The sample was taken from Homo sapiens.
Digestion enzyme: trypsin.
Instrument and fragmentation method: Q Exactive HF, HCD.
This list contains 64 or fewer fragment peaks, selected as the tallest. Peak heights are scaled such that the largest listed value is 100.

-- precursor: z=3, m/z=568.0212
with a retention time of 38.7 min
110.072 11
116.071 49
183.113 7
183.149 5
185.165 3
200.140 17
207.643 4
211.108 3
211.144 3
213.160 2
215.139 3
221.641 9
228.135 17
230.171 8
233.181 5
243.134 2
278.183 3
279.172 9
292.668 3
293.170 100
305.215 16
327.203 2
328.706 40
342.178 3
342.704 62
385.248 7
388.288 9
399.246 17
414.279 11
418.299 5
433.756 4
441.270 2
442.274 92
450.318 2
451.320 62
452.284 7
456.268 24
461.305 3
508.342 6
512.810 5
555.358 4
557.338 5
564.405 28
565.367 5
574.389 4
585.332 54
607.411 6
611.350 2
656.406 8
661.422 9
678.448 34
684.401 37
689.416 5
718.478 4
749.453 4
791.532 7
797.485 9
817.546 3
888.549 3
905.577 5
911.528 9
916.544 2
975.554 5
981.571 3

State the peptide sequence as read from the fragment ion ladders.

The precursor is at m/z 568.0212, its charge is 3+, and its neutral mass is 1701.042 Da.

y series from the C-terminal end, starting value H2O + H+ (19.018):
y1 451.320: +432.302 = K(+304.21)
y2 564.405: +113.085 = L/I
y3 678.448: +114.043 = N
y4 791.532: +113.084 = L/I
y5 905.577: +114.045 = N
From: last y ion; to: whole peptide (MH+); difference: 796.47 = a stretch that the mass alone does not identify

b-ion series, N-terminus onward, starting at 1.007 (a proton):
b1 442.274: +441.267 = H with the terminal +304.21
b2 585.332: +143.058 = E(+14.02)
b3 684.401: +99.069 = V
b4 797.485: +113.084 = L/I
b5 911.528: +114.043 = N

The peptide [+304.2071]-HE[+14.0157]VININLK[+304.2071] is the match, with a theoretical mass of 1701.043 Da. The ladders do not distinguish L from I.

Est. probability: 90%
Assigned peaks:
| m/z | ion |
|---|---|
| 110.072 | imm(H) |
| 185.165 | int(VI-CO) |
| 200.140 | int(IN-CO) |
| 213.160 | int(VI) |
| 215.139 | int(E[+14.0157]V-CO) |
| 221.641 | b1++ |
| 228.135 | int(IN) |
| 243.134 | int(E[+14.0157]V) |
| 293.170 | b2++ |
| 305.215 | tag ion |
| 327.203 | int(VIN) |
| 342.178 | int(NIN) |
| 342.704 | b3++ |
| 399.246 | b4++ |
| 414.279 | a1 |
| 442.274 | b1 |
| 451.320 | y1 |
| 456.268 | b5++ |
| 512.810 | b6++ |
| 557.338 | a2 |
| 564.405 | y2 |
| 585.332 | b2 |
| 656.406 | a3 |
| 661.422 | y3-NH3 |
| 678.448 | y3 |
| 684.401 | b3 |
| 791.532 | y4 |
| 797.485 | b4 |
| 888.549 | y5-NH3 |
| 905.577 | y5 |
| 911.528 | b5 |